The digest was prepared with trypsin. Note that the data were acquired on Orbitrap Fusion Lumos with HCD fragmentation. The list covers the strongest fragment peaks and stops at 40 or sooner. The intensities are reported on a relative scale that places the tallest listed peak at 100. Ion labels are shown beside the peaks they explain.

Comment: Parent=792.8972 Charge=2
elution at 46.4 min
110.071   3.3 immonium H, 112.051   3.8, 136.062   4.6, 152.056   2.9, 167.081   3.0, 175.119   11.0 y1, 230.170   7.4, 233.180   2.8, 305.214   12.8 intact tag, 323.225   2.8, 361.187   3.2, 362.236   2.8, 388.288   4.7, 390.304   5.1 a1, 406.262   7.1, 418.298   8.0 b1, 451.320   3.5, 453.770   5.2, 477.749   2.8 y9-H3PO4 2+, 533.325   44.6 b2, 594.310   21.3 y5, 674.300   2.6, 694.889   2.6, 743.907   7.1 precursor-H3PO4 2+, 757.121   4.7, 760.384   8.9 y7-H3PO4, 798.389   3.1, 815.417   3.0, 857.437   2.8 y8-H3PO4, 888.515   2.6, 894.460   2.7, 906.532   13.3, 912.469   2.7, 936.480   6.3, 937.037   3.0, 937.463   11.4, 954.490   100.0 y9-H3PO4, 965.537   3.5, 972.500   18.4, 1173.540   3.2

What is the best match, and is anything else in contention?
* [+304.2071]-LDPPPS[+79.9663]PHANR | 0.99

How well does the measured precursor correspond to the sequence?
The m/z should be 792.8964 in theory, so the error is +1.0 ppm.

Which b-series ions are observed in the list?
b1 and b2.

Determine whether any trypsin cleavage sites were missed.
No missed sites.